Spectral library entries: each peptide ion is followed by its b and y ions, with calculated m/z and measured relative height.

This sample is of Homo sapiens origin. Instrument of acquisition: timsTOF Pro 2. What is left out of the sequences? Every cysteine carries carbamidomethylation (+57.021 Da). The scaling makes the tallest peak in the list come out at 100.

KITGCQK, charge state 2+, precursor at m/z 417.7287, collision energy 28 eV
242.1863 11 b2
435.2020 27 y3
492.2235 45 y4
593.2712 100 y5
688.3447 5 b6
706.3552 97 y6

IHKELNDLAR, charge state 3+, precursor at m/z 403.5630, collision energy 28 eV
246.1561 50 y2
359.2401 90 y3
474.2671 100 y4
508.2878 70 b4
588.3100 61 y5
621.3719 13 b5
701.3940 55 y6
830.4366 95 y7
850.4418 34 b7
958.5316 12 y8

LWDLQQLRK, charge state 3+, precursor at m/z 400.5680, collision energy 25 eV
415.1976 65 b3
416.2980 65 y3
450.7667 29 y7++
544.3566 98 y4
672.4152 100 y5
785.4992 24 y6
900.5261 11 y7

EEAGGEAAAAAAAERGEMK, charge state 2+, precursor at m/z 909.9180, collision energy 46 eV
259.0925 10 b2
278.1533 74 y2
330.1296 64 b3
387.1510 50 b4
444.1725 26 b5
464.2173 11 y4
573.2151 100 b6
620.3185 10 y5
644.2522 49 b7
715.2893 57 b8
749.3610 27 y6
786.3264 41 b9
820.3982 93 y7
857.3635 11 b10
891.4353 58 y8
928.4007 47 b11
962.4724 53 y9
999.4378 29 b12
1033.5095 90 y10
1070.4749 48 b13
1104.5466 56 y11
1175.5837 10 y12
1246.6208 35 y13
1355.6187 25 b15
1412.6400 49 b16
1432.6849 33 y15
1489.7064 31 y16
1541.6826 54 b17

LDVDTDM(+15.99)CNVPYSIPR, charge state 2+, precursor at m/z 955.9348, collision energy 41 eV
229.1183 12 b2
272.1717 23 y2
328.1867 19 b3
385.2558 21 y3
443.2137 8 b4
472.2878 14 y4
544.2613 18 b5
635.3511 10 y5
659.2883 12 b6
732.4039 100 y6
806.3237 16 b7
831.4723 8 y7
945.5153 27 y8
966.3543 14 b8
1080.3972 19 b9
1105.5459 16 y9
1179.4657 28 b10
1252.5813 8 y10
1276.5184 4 b11
1367.6083 6 y11
1468.6559 3 y12
1526.6138 14 b13
1583.6829 14 y13
1639.6979 3 b14